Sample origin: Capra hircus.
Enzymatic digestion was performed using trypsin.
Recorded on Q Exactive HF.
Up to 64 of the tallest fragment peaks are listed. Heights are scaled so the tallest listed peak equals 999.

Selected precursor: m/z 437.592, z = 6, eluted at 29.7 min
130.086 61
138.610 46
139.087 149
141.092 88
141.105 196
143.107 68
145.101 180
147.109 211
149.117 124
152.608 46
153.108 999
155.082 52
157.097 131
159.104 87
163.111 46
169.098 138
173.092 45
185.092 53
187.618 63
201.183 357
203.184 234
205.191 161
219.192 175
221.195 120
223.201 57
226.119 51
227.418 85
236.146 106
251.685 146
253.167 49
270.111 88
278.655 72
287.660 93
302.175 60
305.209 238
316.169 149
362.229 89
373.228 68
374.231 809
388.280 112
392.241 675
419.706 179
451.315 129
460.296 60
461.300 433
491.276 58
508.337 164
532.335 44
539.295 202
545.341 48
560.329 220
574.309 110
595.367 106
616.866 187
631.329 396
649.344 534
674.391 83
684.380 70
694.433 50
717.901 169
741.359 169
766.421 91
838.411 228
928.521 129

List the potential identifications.
(itraq8)-SPAPK(itraq8)PSDLRPGDVSGK(itraq8)
How sure: almost certain

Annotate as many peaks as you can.
305.21 [whole tag] | 392.24 [b1] | 451.32 [y1] | 461.30 [a2] | 508.34 [y2] | 532.34 [a3] | 545.34 [b5++] | 560.33 [b3] | 595.37 [y3] | 616.87 [y9++] | 674.39 [y10++] | 694.43 [y4] | 717.90 [y11++] | 766.42 [y12++]